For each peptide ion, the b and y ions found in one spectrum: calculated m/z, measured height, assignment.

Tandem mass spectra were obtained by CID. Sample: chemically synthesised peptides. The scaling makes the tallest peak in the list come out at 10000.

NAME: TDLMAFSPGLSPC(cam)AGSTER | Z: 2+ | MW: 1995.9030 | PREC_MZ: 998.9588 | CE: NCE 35
- (330.166 100) "b3"
- (405.209 100) "y3"
- (461.206 200) "b4"
- (492.241 200) "y4"
- (532.244 400) "b5"
- (549.263 500) "y5"
- (616.290 400) "y12++"
- (620.300 400) "y6"
- (659.806 300) "y13++"
- (679.312 1300) "b6"
- (733.341 200) "y14++"
- (766.344 2400) "b7"
- (768.859 300) "y15++"
- (780.331 100) "y7"
- (834.379 500) "y16++"
- (863.397 200) "b8"
- (877.383 4600) "y8"
- (890.921 400) "y17++"
- (920.418 200) "b9"
- (964.415 4399) "y9"
- (1033.502 1700) "b10"
- (1077.499 400) "y10"
- (1120.534 2000) "b11"
- (1134.521 700) "y11"
- (1231.574 10000) "y12"
- (1318.606 4900) "y13"
- (1377.618 200) "b13"
- (1448.655 600) "b14"
- (1465.674 1500) "y14"
- (1536.711 800) "y15"
- (1822.799 200) "b18"
END

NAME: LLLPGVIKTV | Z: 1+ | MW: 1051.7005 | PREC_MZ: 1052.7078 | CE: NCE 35
- (340.259 200) "b3"
- (347.229 400) "y3"
- (460.313 600) "y4"
- (494.334 200) "b5"
- (559.381 200) "y5"
- (593.402 5400) "b6"
- (616.403 200) "y6"
- (706.486 3401) "b7"
- (713.456 10000) "y7"
- (826.540 2700) "y8"
- (834.581 900) "b8"
- (935.629 5498) "b9"
END

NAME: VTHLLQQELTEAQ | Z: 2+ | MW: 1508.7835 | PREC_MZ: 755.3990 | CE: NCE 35
- (218.114 700) "y2"
- (338.182 200) "b3"
- (347.156 600) "y3"
- (410.737 200) "b7++"
- (448.204 2000) "y4"
- (451.266 500) "b4"
- (475.259 300) "b8++"
- (531.801 400) "b9++"
- (561.288 1801) "y5"
- (564.350 2000) "b5"
- (582.325 1700) "b10++"
- (646.846 3301) "b11++"
- (655.341 700) "y11++"
- (682.364 10000) "b12++"
- (690.330 3000) "y6"
- (692.409 2700) "b6"
- (705.865 1000) "y12++"
- (818.389 1700) "y7"
- (820.468 2400) "b7"
- (946.448 2400) "y8"
- (949.510 3201) "b8"
- (1059.532 900) "y9"
- (1062.594 7300) "b9"
- (1163.642 3799) "b10"
- (1172.616 200) "y10"
- (1292.684 5400) "b11"
- (1309.675 100) "y11"
- (1363.722 7998) "b12"
END

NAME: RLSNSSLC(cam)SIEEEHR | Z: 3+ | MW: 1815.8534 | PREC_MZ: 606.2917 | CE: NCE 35
- (175.119 300) "y1"
- (270.192 400) "b2"
- (285.635 100) "y4++"
- (312.178 1500) "y2"
- (350.156 500) "y5++"
- (357.224 400) "b3"
- (379.711 900) "b7++"
- (406.698 900) "y6++"
- (441.220 1899) "y3"
- (450.215 1700) "y7++"
- (459.727 400) "b8++"
- (471.267 700) "b4"
- (503.243 500) "b9++"
- (530.230 2800) "y8++"
- (558.299 900) "b5"
- (559.785 200) "b10++"
- (570.263 6201) "y4"
- (586.772 1500) "y9++"
- (624.306 200) "b11++"
- (630.288 300) "y10++"
- (645.331 3401) "b6"
- (673.804 100) "y11++"
- (688.827 400) "b12++"
- (699.306 10000) "y5"
- (730.825 600) "y12++"
- (753.349 300) "b13++"
- (758.416 5801) "b7"
- (774.341 100) "y13++"
- (812.390 2700) "y6"
- (821.878 1899) "b14++"
- (830.883 900) "y14++"
- (899.422 4900) "y7"
- (918.446 1801) "b8"
- (1005.478 2200) "b9"
- (1059.452 2200) "y8"
- (1118.562 900) "b10"
- (1172.536 200) "y9"
- (1247.605 300) "b11"
- (1505.690 200) "b13"
END

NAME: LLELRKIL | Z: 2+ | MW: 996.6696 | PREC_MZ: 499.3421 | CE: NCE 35
- (227.175 1400) "b2"
- (245.186 600) "y2"
- (321.737 100) "y5++"
- (356.218 400) "b3"
- (373.281 200) "y3"
- (377.253 1600) "b6++"
- (386.258 1899) "y6++"
- (433.795 10000) "b7++"
- (442.800 4900) "y7++"
- (469.302 100) "b4"
- (529.382 600) "y4"
- (625.403 400) "b5"
- (642.466 1801) "y5"
- (753.498 2900) "b6"
- (771.509 4399) "y6"
- (866.582 400) "b7"
- (884.593 400) "y7"
END

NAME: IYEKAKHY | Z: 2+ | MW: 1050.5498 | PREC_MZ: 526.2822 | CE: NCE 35
- (182.081 1506) "y1"
- (277.155 3972) "b2"
- (303.168 137) "b5++"
- (319.140 10000) "y2"
- (388.208 1918) "y6++"
- (406.197 1096) "b3"
- (435.745 6025) "b7++"
- (447.235 1918) "y3"
- (469.740 2192) "y7++"
- (518.272 3013) "y4"
- (534.292 1370) "b4"
- (605.329 3425) "b5"
- (646.367 3289) "y5"
- (733.424 7261) "b6"
- (775.410 7944) "y6"
- (870.483 411) "b7"
- (938.473 1096) "y7"
END

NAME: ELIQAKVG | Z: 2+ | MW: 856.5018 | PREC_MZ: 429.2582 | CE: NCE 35
- (175.108 2200) "y2"
- (243.134 2000) "b2"
- (251.653 600) "y5++"
- (303.203 6499) "y3"
- (308.195 3601) "y6++"
- (342.208 100) "b6++"
- (356.218 1200) "b3"
- (364.737 200) "y7++"
- (374.240 10000) "y4"
- (391.742 3101) "b7++"
- (484.277 900) "b4"
- (502.298 7402) "y5"
- (555.314 700) "b5"
- (615.382 3000) "y6"
- (683.409 1899) "b6"
- (782.477 100) "b7"
END

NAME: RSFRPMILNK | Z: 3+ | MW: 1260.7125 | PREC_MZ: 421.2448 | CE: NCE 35
- (147.113 400) "y1"
- (244.140 200) "b2"
- (261.156 200) "y2"
- (274.159 700) "b4++"
- (358.212 200) "y6++"
- (374.240 300) "y3"
- (388.205 300) "b6++"
- (391.209 200) "b3"
- (436.263 100) "y7++"
- (444.747 1801) "b7++"
- (487.324 1500) "y4"
- (501.289 3000) "b8++"
- (509.797 1000) "y8++"
- (553.313 200) "y9++"
- (558.311 10000) "b9++"
- (715.417 300) "y6"
END

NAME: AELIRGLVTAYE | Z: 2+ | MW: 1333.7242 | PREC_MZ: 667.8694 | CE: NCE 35
- (201.087 100) "b2"
- (311.124 5200) "y2"
- (314.171 200) "b3"
- (382.161 800) "y3"
- (427.255 200) "b4"
- (454.745 200) "y8++"
- (477.293 300) "b9++"
- (483.209 4700) "y4"
- (511.287 200) "y9++"
- (512.811 2400) "b10++"
- (567.830 800) "y10++"
- (582.277 1700) "y5"
- (583.356 1600) "b5"
- (594.343 6899) "b11++"
- (632.351 300) "y11++"
- (640.378 700) "b6"
- (752.383 800) "y7"
- (753.462 2900) "b7"
- (852.530 10000) "b8"
- (908.484 700) "y8"
- (953.578 3000) "b9"
- (1021.568 300) "y9"
- (1024.615 8599) "b10"
- (1134.652 200) "y10"
- (1187.678 1100) "b11"
END

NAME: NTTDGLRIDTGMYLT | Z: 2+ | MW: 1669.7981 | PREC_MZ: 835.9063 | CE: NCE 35
- (396.213 400) "y3"
- (432.173 200) "b4"
- (527.253 100) "y4"
- (544.273 200) "b10++"
- (572.783 100) "b11++"
- (584.275 600) "y5"
- (602.278 500) "b6"
- (620.324 400) "y11++"
- (638.304 900) "b12++"
- (677.837 300) "y12++"
- (685.323 600) "y6"
- (719.835 5498) "b13++"
- (728.361 700) "y13++"
- (758.379 3000) "b7"
- (776.377 10000) "b14++"
- (778.885 500) "y14++"
- (800.349 900) "y7"
- (871.463 1100) "b8"
- (913.434 400) "y8"
- (986.490 1000) "b9"
- (1069.535 800) "y9"
- (1087.538 900) "b10"
- (1144.559 400) "b11"
- (1239.640 400) "y11"
- (1275.600 2300) "b12"
- (1354.667 200) "y12"
- (1438.663 1200) "b13"
- (1455.715 200) "y13"
END

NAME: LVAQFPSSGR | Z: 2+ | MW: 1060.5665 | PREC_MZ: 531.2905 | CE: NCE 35
- (213.160 2600) "b2"
- (232.140 200) "y2"
- (284.197 900) "b3"
- (319.172 200) "y3"
- (325.666 200) "y6++"
- (389.696 400) "y7++"
- (406.204 400) "y4"
- (412.255 1700) "b4"
- (425.214 3701) "y8++"
- (474.749 400) "y9++"
- (503.257 10000) "y5"
- (559.324 3701) "b5"
- (650.326 7100) "y6"
- (656.377 200) "b6"
- (778.384 2300) "y7"
- (849.421 8101) "y8"
- (948.490 200) "y9"
END

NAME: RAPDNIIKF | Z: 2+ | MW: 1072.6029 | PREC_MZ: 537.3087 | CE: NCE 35
- (277.638 400) "b5++"
- (294.181 2000) "y2"
- (334.180 200) "b6++"
- (407.265 500) "y3"
- (423.740 100) "y7++"
- (440.225 1600) "b4"
- (459.258 1200) "y8++"
- (520.349 100) "y4"
- (554.268 900) "b5"
- (634.392 900) "y5"
- (667.352 3799) "b6"
- (780.436 10000) "b7"
- (908.531 500) "b8"
- (917.509 200) "y8"
END

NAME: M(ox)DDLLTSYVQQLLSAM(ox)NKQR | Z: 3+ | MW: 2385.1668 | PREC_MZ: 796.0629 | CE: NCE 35
- (263.070 400) "b2"
- (378.097 1300) "b3"
- (491.181 1000) "b4"
- (602.827 100) "y10++"
- (604.265 1300) "b5"
- (666.856 300) "y11++"
- (705.312 500) "b6"
- (716.390 600) "y12++"
- (763.388 300) "y6"
- (841.438 3401) "y14++"
- (850.420 200) "y7"
- (891.962 10000) "y15++"
- (948.504 7500) "y16++"
- (963.504 200) "y8"
- (1005.046 2400) "y17++"
- (1062.560 2200) "y18++"
- (1120.073 500) "y19++"
END